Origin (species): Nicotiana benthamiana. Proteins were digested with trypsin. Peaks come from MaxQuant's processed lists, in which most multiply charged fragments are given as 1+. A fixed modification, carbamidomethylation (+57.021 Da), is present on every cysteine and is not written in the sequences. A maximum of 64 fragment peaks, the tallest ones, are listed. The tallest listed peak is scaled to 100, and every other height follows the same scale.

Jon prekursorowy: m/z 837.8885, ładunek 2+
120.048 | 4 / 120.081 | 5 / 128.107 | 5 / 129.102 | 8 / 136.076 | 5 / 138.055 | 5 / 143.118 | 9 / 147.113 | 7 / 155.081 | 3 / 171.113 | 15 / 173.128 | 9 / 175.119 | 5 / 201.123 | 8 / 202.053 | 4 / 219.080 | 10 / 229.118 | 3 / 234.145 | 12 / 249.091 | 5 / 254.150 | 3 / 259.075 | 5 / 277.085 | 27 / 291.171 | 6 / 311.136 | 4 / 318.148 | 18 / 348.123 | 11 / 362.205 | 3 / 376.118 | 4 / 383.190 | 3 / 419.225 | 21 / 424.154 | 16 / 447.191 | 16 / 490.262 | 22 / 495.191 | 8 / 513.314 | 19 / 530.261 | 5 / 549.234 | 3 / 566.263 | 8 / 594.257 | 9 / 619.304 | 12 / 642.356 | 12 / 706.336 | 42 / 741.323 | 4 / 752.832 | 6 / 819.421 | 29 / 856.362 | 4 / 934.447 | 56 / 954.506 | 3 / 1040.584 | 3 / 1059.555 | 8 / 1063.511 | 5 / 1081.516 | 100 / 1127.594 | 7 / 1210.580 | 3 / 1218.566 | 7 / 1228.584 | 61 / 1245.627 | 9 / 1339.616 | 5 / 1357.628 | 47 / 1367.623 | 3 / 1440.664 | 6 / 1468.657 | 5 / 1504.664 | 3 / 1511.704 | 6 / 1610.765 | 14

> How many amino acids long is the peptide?
15 residues.

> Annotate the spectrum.
147.113 y1; 234.145 y2; 362.205 y3; 419.225 y4; 490.262 y5; 619.304 y6; 706.336 y7; 819.421 y8; 934.447 y9; 1081.516 y10; 1228.584 y11; 1357.628 y12; 1504.664 y13; 752.832 y13^2; 171.113 b2; 318.148 b3; 447.191 b4; 594.257 b5; 741.323 b6; 856.362 b7; 129.102 y1-H2O; 1063.511 y10-H2O; 1210.580 y11-H2O; 1339.616 y12-H2O; 1440.664 y13-CH4SO; 1511.704 y14-CH4SO; 254.150 b3-CH4SO; 383.190 b4-CH4SO; 530.261 b5-CH4SO; 143.118 a2; 566.263 a5; 173.128 int(LS-CO); 201.123 int(LS); 219.080 int(AM[+15.9949]); 229.118 int(DL); 249.091 int(M[+15.9949]E-CO); 259.075 int(M[+15.9949]E-H2O); 277.085 int(M[+15.9949]E); 348.123 int(AM[+15.9949]E); 424.154 int(M[+15.9949]EF); 495.191 int(AM[+15.9949]EF); 120.081 F immonium

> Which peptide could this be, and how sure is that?
VAM[+15.9949]EFFDLSEAGQSK
Probability: 0.99

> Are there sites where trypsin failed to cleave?
No site was missed.

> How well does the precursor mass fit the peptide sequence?
By calculation the m/z is 837.8876, which means an error of +1.0 ppm.

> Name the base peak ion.
What appears at m/z 1081.516 is y10, namely the last 10 residues (FDLSEAGQSK), charge 1+.